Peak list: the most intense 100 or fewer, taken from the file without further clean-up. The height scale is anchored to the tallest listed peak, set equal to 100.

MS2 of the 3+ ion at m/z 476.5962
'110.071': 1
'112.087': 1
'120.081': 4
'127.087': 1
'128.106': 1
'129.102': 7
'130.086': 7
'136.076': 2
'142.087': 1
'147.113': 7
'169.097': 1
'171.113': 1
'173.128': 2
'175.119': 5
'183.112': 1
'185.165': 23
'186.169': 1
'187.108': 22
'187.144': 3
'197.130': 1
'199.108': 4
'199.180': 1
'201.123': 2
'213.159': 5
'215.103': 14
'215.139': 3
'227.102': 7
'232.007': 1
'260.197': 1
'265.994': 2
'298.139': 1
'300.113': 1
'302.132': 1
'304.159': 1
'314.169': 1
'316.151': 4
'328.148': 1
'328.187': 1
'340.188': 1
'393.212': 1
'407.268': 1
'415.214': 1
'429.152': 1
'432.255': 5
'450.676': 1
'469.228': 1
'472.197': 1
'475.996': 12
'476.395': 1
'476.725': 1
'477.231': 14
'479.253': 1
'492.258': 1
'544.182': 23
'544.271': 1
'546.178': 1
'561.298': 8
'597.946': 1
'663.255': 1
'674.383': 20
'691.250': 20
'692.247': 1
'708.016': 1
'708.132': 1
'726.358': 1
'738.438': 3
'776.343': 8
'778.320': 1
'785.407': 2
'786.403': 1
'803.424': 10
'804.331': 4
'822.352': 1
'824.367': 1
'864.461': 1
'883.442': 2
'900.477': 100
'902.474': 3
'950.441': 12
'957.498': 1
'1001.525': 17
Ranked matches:
#1 LVDVTPEIEKER	99%
PTMs: none
Calculated mass: 1426.7668 Da
Error: +0.0 ppm
Bonds covered: 10 of 11
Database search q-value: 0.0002
Protein match: ATP synthase-coupling factor 6, mitochondrial (726120, A0A7M7FZ14)
Location: 52-63
Peaks accounted for:
mz,ion
112.087,immonium R-NH3
171.113,int TP-CO
173.128,int VT-CO
175.119,y1
183.112,int VT-H2O
185.165,a2
186.169,a2 isotope
187.108,int VD-CO
199.108,int TP
201.123,int VT
213.159,b2
215.103,int VD
227.102,int PE
298.139,int DVT-H2O
304.159,y2
314.169,int VDV
316.151,int DVT
328.148,int TPE
328.187,b3
340.188,int PEI
393.212,y6-H2O++
432.255,y3
469.228,int PEIE
492.258,y8-H2O++
544.271,y4-NH3
561.298,y4
674.383,y5
785.407,y6-H2O
803.424,y6
883.442,y7-NH3
900.477,y7
1001.525,y8

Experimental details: The sample material stems from Apis mellifera. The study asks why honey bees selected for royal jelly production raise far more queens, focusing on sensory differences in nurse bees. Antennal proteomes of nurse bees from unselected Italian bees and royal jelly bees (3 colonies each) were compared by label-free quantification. Protease used: trypsin. The spectra were recorded on Q Exactive.